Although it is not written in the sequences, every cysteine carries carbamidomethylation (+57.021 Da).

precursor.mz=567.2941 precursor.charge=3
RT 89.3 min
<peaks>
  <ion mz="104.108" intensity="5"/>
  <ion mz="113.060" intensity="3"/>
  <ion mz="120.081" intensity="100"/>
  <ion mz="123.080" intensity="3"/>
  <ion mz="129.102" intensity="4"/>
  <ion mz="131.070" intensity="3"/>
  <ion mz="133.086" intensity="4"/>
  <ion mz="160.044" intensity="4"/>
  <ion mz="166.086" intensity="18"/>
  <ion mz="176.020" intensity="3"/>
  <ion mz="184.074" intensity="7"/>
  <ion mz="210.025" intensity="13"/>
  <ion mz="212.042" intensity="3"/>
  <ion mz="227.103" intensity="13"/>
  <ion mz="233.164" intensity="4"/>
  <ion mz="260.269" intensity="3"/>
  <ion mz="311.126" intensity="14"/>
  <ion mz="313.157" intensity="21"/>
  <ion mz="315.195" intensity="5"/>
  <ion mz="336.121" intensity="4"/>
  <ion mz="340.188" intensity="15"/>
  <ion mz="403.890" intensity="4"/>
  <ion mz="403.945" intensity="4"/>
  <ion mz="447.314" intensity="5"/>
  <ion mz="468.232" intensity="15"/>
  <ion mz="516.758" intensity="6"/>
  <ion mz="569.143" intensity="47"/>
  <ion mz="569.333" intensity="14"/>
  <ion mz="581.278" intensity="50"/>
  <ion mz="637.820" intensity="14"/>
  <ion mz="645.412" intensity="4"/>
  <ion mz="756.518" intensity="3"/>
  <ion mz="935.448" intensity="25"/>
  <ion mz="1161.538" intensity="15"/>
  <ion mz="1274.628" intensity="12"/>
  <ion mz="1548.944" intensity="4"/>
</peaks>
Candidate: RHPYFYAPELLFF
Match confidence: 0.99
Other possibilities: nothing close
Modified residues: none; Elemental formula: C87H114N18O18; Mass error: +2.7 ppm; Matched intensity: 65%; Bonds covered: 6 of 12; Taxon: Homo sapiens; Observed mass: 1698.860 Da
Matched peaks: 120.081 immonium F, 581.278 b9(2+), 935.448 b7, 313.157 y2, 166.086 y1, 468.232 b7(2+), 1161.538 b9, 340.188 PEL internal, 637.820 b10(2+), 227.103 PE internal, 1274.628 b10, 516.758 b8(2+)

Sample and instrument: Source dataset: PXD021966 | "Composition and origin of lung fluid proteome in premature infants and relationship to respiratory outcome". Source organism: Homo sapiens. Tracheal aspirate supernatants and plasma reduced with DTT, alkylated with iodoacetamide, trypsin digested; label-free nanoUPLC (NanoAcquity) MS/MS on Q Exactive Plus; Protein Prospector quantitation. Sample conditions: material: tracheal aspirate; clinical group: intubated premature infant with lung injury. The enzyme used for digestion was trypsin. Precursor fragmentation: HCD.